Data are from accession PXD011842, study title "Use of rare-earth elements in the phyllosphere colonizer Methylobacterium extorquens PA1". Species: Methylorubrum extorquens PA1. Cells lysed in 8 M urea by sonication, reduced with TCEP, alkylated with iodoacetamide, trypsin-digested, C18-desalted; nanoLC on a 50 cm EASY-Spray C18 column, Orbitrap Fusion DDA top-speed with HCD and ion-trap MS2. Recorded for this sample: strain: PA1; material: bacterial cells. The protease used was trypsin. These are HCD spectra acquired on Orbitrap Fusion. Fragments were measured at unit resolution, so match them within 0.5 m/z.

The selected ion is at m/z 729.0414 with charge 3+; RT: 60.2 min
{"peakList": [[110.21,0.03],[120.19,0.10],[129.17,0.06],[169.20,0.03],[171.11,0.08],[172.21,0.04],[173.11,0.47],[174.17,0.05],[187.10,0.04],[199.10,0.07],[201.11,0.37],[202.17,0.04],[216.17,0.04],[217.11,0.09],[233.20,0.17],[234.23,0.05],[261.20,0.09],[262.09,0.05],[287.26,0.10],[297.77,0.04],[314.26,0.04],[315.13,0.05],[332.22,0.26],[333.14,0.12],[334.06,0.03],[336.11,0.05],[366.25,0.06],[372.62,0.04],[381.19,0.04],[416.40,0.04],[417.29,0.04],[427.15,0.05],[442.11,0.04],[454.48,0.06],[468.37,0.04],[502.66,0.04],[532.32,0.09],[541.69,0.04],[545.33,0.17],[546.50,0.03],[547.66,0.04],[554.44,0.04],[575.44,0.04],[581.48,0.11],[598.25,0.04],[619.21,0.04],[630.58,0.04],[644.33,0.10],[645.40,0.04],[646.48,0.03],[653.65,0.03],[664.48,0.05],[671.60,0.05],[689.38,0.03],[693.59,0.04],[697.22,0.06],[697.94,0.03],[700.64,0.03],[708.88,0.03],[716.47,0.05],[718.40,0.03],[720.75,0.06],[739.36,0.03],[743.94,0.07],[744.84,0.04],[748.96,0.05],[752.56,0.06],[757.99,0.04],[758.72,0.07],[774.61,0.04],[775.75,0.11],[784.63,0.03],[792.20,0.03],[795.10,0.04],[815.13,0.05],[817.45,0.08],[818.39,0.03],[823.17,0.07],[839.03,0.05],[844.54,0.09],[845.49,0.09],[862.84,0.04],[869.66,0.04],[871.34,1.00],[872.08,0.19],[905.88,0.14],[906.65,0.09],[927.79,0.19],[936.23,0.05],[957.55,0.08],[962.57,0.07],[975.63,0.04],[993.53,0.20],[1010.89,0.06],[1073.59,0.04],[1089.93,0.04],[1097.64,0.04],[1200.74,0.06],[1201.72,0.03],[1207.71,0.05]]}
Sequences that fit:
1) TVMIPEENAKDIAEVPDSVK (prob. 98%)
Precursor error: +1.8 ppm | Backbone bonds with an ion: 9 of 19 | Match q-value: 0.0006 | Measured neutral mass: 2184.102 Da | Order taken from the database: T1-V2, P5-E6, E7-A9, K10-D11, A13-E14, P16-K20
Annotated peaks: 545.33 -> y5, 644.33 -> y6, 844.54 -> y8, 957.55 -> y9, 1200.74 -> y11, 757.99 -> y14 2+, 871.34 -> y16 2+, 927.79 -> y17 2+, 201.11 -> b2, 332.22 -> b3, 173.11 -> a2, 546.50 -> y5 M+1, 645.40 -> y6 M+1, 1201.72 -> y11 M+1